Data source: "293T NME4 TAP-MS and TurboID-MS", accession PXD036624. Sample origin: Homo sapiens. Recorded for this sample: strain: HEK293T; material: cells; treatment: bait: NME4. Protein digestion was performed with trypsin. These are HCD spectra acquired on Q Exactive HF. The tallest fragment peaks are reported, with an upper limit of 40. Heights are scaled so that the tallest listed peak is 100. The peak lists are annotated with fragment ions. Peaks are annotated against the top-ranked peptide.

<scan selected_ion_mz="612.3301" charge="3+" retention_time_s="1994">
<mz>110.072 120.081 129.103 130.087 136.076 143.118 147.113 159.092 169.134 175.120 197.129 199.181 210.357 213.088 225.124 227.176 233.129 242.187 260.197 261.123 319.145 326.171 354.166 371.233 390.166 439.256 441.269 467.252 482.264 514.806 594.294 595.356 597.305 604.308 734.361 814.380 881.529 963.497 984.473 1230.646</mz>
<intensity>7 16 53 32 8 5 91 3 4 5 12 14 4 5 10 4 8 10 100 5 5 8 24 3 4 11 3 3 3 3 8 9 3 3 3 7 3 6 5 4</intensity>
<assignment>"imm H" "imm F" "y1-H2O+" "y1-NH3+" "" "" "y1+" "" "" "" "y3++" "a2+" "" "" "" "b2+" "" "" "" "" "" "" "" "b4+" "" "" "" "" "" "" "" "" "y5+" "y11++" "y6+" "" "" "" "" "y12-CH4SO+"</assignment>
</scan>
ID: ILGSGISSSSVLHGM[Oxidation]VFK
Estimated probability: 0.90
Mods: oxidation on M15
Formula: C81H135N21O25S
Mass error: +1.4 ppm
Explained intensity: 48%
Bond coverage: 7 of 17
Protein match: T-complex protein 1 subunit theta (CCT8, P50990)
Position in protein: 207-224
Taxon: Homo sapiens
Order not fixed by the main ion series: G3-S4, G5-S7, S8-L12, G14-M15, V16-F17